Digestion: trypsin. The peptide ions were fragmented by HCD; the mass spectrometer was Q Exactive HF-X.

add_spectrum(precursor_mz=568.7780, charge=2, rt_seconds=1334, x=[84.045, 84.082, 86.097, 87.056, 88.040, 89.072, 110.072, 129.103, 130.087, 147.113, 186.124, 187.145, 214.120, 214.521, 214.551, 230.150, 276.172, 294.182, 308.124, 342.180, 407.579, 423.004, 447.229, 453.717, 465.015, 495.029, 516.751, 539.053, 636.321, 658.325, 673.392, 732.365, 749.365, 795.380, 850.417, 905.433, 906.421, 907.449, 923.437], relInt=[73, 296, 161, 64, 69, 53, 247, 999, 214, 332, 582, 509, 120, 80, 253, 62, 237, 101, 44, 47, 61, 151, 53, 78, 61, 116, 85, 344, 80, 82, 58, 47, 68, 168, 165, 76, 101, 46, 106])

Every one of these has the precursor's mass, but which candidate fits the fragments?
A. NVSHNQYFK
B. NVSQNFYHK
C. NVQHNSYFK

Selected: C, NVQHNSYFK. For the b and y ions, the match counts are 4 for A, 4 for B and 7 for C.

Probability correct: 99%
Identified fragments: 84.05 imm Q-NH3; 84.08 imm K-NH3; 87.06 a1; 110.07 imm H; 129.10 y1-H2O; 130.09 y1-NH3; 147.11 y1; 186.12 a2; 214.12 b2; 276.17 y2-H2O; 294.18 y2; 342.18 b3; 658.33 y5; 795.38 y6; 905.43 y7-H2O; 906.42 y7-NH3; 923.44 y7